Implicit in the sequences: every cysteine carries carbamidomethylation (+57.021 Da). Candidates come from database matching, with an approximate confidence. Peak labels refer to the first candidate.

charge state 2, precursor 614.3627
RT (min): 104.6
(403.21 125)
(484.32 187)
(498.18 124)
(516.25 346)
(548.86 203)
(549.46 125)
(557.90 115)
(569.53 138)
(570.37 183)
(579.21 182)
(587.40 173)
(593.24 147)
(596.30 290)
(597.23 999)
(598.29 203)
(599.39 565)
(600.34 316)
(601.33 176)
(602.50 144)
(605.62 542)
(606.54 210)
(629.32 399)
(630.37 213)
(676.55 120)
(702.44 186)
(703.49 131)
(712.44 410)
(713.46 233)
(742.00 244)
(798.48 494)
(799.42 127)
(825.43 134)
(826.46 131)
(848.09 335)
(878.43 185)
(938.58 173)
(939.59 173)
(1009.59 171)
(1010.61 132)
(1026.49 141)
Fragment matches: 403.21 [y4] | 484.32 [y5-H2O] | 498.18 [b5-H2O] | 516.25 [b5] | 599.39 [y6] | 605.62 [p-H2O++] | 629.32 [b6] | 630.37 [b6 M+1] | 712.44 [y7] | 713.46 [y7 M+1] | 825.43 [b8] | 938.58 [b9] | 1009.59 [b10] | 1010.61 [b10 M+1]
Peptide: LTTAELPVIASL - 90%
PTMs: none | Monoisotopic mass: 1226.7122 Da | Bonds covered: 5 of 11 | Protein match: Molybdopterin molybdenumtransferase (moeA, P12281) | Protein positions: 156-167 | Species: Escherichia coli | Observed mass: 1226.711 Da | Peptide ends: one end was not made by the enzyme | Order not shown by the fragments: L1-E5, P7-V8, S11-L12

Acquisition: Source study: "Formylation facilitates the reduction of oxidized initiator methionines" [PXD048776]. The sample was taken from Escherichia coli. The study asks how formylation or acetylation of initiator methionines affects their oxidation and their enzymatic reduction by methionine sulfoxide reductases. These two runs appear to be in vitro assays of a formylated MobB N-terminal substrate reduced by MsrA or by MsrB. Recorded for this sample: method: C18 nanoLC, Orbitrap Fusion Lumos, positive mode, DDA CID. The protease here was trypsin. The technique used to fragment the peptides was CID. MS2 resolution: low (0.5 m/z tolerance).